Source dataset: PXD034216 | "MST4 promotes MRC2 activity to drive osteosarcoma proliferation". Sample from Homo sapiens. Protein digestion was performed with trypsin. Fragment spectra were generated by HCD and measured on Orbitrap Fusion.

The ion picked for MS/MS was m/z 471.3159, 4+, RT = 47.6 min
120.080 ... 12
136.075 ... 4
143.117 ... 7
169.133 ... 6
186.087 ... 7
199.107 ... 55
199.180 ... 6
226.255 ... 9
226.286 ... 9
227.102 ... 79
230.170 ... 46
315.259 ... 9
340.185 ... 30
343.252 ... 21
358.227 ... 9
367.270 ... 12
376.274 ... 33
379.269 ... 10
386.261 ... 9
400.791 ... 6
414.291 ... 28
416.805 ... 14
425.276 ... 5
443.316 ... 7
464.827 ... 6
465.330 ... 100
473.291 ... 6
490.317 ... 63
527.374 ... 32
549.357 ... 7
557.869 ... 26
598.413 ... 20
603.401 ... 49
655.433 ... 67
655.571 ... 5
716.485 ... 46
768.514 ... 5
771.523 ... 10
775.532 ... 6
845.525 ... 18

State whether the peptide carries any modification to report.
Yes. Modification list: a TMT 6/10/11-plex tag on the N-terminus, a TMT 6/10/11-plex tag on K11 and a TMT 6/10/11-plex tag on K12.

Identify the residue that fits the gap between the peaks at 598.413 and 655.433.
gap=57.020; residue=glycine (G); residue mass=57.021

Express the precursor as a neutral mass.
1881.234 Da, obtained as 4 × (m/z − 1.00728).

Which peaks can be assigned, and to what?
y1 376.274, y2++ 367.270, y3++ 416.805, y4++ 465.330, y6++ 557.869, y10+++ 490.317, b1 343.252, b2 414.291, b3 527.374, b4 598.413, b5 655.433, b6 768.514, y6-NH3++ 549.357, a1 315.259, int(GQ) 186.087, tag ion 230.170

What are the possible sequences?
{"[TMT6plex]-LALAGIGQPVK[TMT6plex]K[TMT6plex]": "very high"}

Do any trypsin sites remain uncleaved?
The number of missed sites is 1: after K11.

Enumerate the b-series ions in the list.
b1, b2, b3, b4, b5 and b6.

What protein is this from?
Targeting protein for Xklp2 (TPX2, Q9ULW0), residues 238 to 249.

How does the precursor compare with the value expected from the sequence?
The calculated m/z equals 471.3169; accordingly, the error equals -2.1 ppm.